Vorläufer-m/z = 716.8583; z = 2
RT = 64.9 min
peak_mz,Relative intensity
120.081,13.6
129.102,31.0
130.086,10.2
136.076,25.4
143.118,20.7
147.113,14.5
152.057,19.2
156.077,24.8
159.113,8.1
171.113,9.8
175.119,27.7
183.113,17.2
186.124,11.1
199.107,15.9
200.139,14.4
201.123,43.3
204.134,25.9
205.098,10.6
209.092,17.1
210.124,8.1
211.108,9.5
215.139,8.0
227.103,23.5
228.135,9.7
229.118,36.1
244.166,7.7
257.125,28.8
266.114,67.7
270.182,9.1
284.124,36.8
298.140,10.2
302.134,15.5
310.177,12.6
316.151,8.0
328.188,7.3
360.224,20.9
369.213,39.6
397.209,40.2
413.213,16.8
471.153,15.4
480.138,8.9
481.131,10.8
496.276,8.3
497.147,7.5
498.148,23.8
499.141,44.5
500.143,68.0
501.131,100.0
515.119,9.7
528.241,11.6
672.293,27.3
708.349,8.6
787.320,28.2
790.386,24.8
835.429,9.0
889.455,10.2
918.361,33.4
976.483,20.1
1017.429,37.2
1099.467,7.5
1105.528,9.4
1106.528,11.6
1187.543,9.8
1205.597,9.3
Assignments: {"y1-H2O": 129.10, "y1-NH3": 130.09, "y1": 147.11, "y2-H2O": 186.12, "a2": 201.12, "y2": 204.13, "b2-H2O": 211.11, "b2": 229.12, "b3-H2O": 310.18, "b3": 328.19, "y4": 360.22, "precursor-NH3^2": 708.35, "y8": 790.39, "y9": 889.46, "y10": 976.48, "y11": 1105.53, "y11 iso1": 1106.53}
Sequence: Q(deam)VVESVGNQMGVGK
Est. probability: 0.98
Molecular formula: C59H101N17O22S
Mass error: -0.5 ppm
Bonds covered: 8 of 13
From protein: Serine/threonine-protein kinase RIO2 (RIOK2, Q9BVS4)
Location: 92-105
Precursor neutral mass: 1431.702 Da
Order taken from the database: Q1-V2, G7-M10, G11-V12

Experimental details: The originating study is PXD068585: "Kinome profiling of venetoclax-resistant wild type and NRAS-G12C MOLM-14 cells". Derived from Homo sapiens. Sample conditions: strain: MOLM-14; material: cells; genotype: NRAS G12C; extract: multiplexed kinase inhibitor bead enrichment. Protease for the digest: trypsin. Mass spectrometer: Q Exactive HF. Fragmentation method: HCD.